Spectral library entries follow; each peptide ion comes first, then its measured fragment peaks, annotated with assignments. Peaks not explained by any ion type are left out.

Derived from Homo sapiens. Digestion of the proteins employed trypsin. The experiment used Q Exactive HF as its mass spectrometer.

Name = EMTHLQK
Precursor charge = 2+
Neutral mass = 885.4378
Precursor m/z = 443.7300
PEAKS
101.071 ... 35 [immonium Q]
102.055 ... 154 [a1]
110.072 ... 250 [immonium H]
129.102 ... 1000 [y1-H2O]
130.086 ... 289 [y1-NH3]
147.113 ... 307 [y1]
211.119 ... 32 [TH-CO internal]
233.096 ... 138 [a2]
239.114 ... 93 [TH internal]
242.149 ... 55 [LQ internal]
251.150 ... 32 [HL internal]
257.161 ... 105 [y2-H2O]
258.144 ... 163 [y2-NH3]
263.159 ... 37 [y4 2+]
275.172 ... 104 [y2]
313.684 ... 87 [y5 2+]
352.197 ... 86 [THL internal]
388.255 ... 128 [y3]
434.719 ... 146 [prec-H2O 2+]
481.188 ... 237 [b4-H2O]
525.313 ... 93 [y4]
594.271 ... 137 [b5-H2O]
626.362 ... 125 [y5]
Match probability: 90%

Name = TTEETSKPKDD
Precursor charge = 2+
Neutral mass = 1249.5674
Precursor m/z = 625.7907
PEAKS
175.107 ... 803 [a2]
185.092 ... 536 [b2-H2O]
203.103 ... 801 [b2]
216.135 ... 153 [SK internal]
226.155 ... 416 [KP internal]
231.096 ... 131 [TE internal]
249.073 ... 126 [y2]
314.135 ... 414 [b3-H2O]
460.220 ... 125 [y8 2+]
474.217 ... 1000 [y4]
515.738 ... 238 [y9-H2O 2+]
689.345 ... 145 [y6]
790.391 ... 394 [y7]
919.426 ... 193 [y8]
1030.461 ... 136 [y9-H2O]
1048.475 ... 562 [y9]
Match probability: 99%